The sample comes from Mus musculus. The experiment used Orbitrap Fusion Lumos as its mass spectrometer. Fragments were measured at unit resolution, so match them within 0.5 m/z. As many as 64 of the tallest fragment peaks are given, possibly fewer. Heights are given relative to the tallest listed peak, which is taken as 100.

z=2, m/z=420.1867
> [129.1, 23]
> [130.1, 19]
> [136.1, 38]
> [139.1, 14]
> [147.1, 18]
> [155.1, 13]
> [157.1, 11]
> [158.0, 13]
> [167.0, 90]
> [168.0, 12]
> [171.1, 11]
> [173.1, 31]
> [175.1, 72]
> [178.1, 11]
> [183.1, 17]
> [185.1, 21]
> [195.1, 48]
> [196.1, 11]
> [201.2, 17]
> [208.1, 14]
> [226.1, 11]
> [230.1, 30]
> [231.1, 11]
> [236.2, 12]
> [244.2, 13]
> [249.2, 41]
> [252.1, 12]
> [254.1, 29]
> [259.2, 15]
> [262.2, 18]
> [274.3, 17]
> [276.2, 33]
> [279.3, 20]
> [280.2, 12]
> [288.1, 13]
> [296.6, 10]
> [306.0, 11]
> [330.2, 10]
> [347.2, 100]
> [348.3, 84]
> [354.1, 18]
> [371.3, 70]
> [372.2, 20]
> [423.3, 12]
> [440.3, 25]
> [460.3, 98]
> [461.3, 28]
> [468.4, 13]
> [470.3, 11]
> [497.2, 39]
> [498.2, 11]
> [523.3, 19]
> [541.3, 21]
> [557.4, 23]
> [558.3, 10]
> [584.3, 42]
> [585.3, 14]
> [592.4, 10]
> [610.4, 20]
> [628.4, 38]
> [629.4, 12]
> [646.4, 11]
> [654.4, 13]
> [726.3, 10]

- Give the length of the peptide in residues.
  Its length is 7 residues.

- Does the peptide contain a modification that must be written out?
  Yes. The peptide carries the following: phosphorylation on S2.

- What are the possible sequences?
  DS[+79.9663]PLATR (secure)

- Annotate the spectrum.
  175.1: y1
276.2: y2
347.2: y3
460.3: y4
557.4: y5
279.3: y5++
259.2: y2-NH3
330.2: y3-NH3
185.1: b2-H3PO4
371.3: prec-H3PO4++
461.3: y4 M+1
558.3: y5 M+1

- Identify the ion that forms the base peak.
  The peak at m/z 347.2 comes from y3, that is, the last 3 residues (ATR), charge 1+.

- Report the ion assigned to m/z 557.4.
  The identity of the m/z 557.4 peak is y5: the last 5 residues (PLATR), charge 1+.